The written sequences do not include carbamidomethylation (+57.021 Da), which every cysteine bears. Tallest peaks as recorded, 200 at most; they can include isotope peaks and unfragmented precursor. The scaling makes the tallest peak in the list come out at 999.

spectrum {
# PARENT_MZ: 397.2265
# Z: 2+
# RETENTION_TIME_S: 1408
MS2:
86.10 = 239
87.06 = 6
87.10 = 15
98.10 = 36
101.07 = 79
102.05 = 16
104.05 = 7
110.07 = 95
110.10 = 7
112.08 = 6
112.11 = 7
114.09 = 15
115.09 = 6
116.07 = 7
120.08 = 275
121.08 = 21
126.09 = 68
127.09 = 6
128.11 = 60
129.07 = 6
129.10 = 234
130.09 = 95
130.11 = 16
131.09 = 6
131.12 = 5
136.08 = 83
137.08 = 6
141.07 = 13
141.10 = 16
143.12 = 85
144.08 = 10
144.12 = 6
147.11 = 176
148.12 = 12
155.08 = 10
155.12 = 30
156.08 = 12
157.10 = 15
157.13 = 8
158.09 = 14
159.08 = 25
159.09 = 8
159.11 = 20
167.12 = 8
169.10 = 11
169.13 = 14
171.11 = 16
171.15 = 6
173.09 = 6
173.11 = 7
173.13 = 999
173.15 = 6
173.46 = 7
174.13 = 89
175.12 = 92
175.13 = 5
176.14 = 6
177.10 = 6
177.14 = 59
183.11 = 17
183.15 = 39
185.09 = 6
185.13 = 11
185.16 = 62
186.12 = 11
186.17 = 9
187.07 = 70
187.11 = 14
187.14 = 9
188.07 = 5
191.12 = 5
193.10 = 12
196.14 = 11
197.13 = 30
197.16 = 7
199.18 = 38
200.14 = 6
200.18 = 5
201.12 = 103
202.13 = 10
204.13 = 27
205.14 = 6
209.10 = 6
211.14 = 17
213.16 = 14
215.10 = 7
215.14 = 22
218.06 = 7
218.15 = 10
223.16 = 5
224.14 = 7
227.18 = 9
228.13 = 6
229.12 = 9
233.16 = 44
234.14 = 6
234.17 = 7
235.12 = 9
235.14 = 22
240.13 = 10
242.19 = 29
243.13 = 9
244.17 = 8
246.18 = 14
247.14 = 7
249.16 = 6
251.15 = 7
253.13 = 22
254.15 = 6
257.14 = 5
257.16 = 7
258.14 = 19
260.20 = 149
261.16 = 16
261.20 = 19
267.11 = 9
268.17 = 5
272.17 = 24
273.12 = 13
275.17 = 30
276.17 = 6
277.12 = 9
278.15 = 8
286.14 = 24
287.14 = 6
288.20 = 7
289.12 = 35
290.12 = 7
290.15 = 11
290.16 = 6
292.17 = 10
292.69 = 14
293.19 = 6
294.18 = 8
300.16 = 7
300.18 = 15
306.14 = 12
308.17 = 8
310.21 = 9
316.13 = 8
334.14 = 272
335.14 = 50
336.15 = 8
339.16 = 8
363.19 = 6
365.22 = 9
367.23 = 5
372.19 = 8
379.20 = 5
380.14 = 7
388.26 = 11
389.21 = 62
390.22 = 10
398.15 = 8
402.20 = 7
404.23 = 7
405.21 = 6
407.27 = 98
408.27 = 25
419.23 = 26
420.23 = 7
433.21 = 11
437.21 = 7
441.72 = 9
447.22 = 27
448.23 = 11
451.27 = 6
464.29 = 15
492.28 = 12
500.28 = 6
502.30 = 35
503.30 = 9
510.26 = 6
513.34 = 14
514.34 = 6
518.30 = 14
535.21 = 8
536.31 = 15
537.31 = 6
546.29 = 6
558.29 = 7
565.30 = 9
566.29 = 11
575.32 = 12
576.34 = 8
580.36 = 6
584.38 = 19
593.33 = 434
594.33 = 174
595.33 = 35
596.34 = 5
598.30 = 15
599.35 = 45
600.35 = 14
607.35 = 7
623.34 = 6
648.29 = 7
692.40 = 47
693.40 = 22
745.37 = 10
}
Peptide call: TVGEFLK [98%]
Elemental formula: C37H60N8O11; Calculated monoisotopic mass: 792.4382 Da; Bonds covered: 6 of 6; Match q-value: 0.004; Precursor neutral mass: 792.438 Da; Order not shown by the fragments: none
Ion assignments:
| m/z | ion |
|---|---|
| 147.11 | y1 |
| 260.20 | y2 |
| 407.27 | y3 |
| 536.31 | y4 |
| 593.33 | y5 |
| 692.40 | y6 |
| 201.12 | b2 |
| 258.14 | b3 |
| 129.10 | y1-H2O |
| 130.09 | y1-NH3 |
| 242.19 | y2-H2O |
| 518.30 | y4-H2O |
| 575.32 | y5-H2O |
| 183.11 | b2-H2O |
| 240.13 | b3-H2O |
| 173.13 | a2 |
| 157.10 | int VG |
| 159.08 | int GE-CO |
| 187.07 | int GE |
| 233.16 | int FL-CO |
| 261.16 | int FL |
| 277.12 | int EF |
| 286.14 | int VGE |
| 316.13 | int GEF-H2O |
| 334.14 | int GEF |
| 433.21 | int VGEF |
| 447.22 | int GEFL |
| 86.10 | immonium L/I |
| 102.05 | immonium E |
| 120.08 | immonium F |
| 87.10 | immonium L/I 13C |
| 121.08 | immonium F 13C |
| 130.11 | y1-H2O 13C |
| 131.09 | y1-NH3 13C |
| 148.12 | y1 13C |
| 174.13 | a2 13C |
| 175.13 | a2 13C2 |
| 188.07 | int GE 13C |
| 202.13 | b2 13C |
| 234.17 | int FL-CO 13C |
| 261.20 | y2 13C |
| 287.14 | int VGE 13C |
| 335.14 | int GEF 13C |
| 336.15 | int GEF 13C2 |
| 408.27 | y3 13C |
| 448.23 | int GEFL 13C |
| 537.31 | y4 13C |
| 594.33 | y5 13C |
| 595.33 | y5 13C2 |
| 596.34 | y5 13C3 |
| 693.40 | y6 13C |

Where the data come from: Proteolysis: trypsin. Acquired on Orbitrap Fusion with HCD.